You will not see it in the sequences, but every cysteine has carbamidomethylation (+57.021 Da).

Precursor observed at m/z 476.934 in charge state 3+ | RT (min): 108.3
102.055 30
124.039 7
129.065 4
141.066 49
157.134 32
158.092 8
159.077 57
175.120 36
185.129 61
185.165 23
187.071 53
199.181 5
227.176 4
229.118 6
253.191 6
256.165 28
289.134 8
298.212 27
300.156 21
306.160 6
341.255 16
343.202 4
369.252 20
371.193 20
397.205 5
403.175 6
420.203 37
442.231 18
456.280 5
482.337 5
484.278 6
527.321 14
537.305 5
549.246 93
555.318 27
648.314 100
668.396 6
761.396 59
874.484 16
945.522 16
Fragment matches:
y1	175.12
y2	306.16
y3	420.20
y4	549.25
y5	648.31
y6	761.40
y7	874.48
y8	945.52
b2	187.07
b3	300.16
b4	371.19
b5	484.28
b6	555.32
b7	668.40
y1-NH3	158.09
y2-NH3	289.13
y3-NH3	403.18
b6-H2O	537.31
a2	159.08
a5	456.28
a6	527.32
int LA-CO	157.13
int LA	185.13
int IL-CO	199.18
int IL	227.18
int VE	229.12
int ALA	256.17
int LAL	298.21
int LALA	369.25
immonium E	102.06
Hits:
  GELALAILVENMR: 0.99
Intensity explained: 85%
Cleavages seen: 11 of 12
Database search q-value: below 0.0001
Precursor neutral mass: 1427.780 Da
Stretches of unproven order: G1-E2

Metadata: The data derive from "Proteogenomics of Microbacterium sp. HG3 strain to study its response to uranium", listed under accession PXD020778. The specimen is from Microbacterium sp. Recorded for this sample: strain: HG3. The sample was digested using trypsin. The instrument used was Q Exactive HF.